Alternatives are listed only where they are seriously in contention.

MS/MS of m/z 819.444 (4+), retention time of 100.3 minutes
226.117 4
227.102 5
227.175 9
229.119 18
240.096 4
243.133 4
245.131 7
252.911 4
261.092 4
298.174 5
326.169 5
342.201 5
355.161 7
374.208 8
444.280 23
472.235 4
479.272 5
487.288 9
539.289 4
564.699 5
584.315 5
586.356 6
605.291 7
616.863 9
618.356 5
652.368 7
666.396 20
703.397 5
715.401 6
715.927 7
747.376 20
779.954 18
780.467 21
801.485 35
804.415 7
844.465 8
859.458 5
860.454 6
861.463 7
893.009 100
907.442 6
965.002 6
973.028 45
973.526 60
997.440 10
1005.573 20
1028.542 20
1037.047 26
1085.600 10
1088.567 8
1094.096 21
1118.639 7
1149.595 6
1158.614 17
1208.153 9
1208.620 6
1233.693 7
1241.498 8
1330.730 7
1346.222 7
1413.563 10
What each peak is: 893.009 = y16++; 973.526 = y17++ isotope; 973.028 = y17++; 1037.047 = y18++; 1028.542 = y18-NH3++; 666.396 = y12++; 747.376 = b6; 779.954 = y14++; 487.288 = int PIYL; 616.863 = y11++; 374.208 = int PIY; 1088.567 = b9; 245.131 = b2; 715.927 = y13++; 861.463 = b7 isotope; 355.161 = int PEQ; 586.356 = int PIYLV; 715.401 = int PIYLVE; 860.454 = b7; 1149.595 = y20-NH3++; 342.201 = int LVE; 584.315 = b5
Peptide call: LMEPIYLVEIQC(cam)PEQVVGGIYGVLNRKR picked at isotope +1 (confidence 0.75); LMEPIYLVEIQ(deam)C(cam)PEQVVGGIYGVLNRKR (confidence 0.15)
Protein: Elongation factor 2 (EEF2, P13639); Position in protein: 740-767

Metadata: Material from Homo sapiens was analysed. Experimental condition: clinical group: rheumatoid arthritis; material: CD14+ monocytes; method: LC-MS/MS Q Exactive. Digest: trypsin. Spectra were acquired by HCD fragmentation.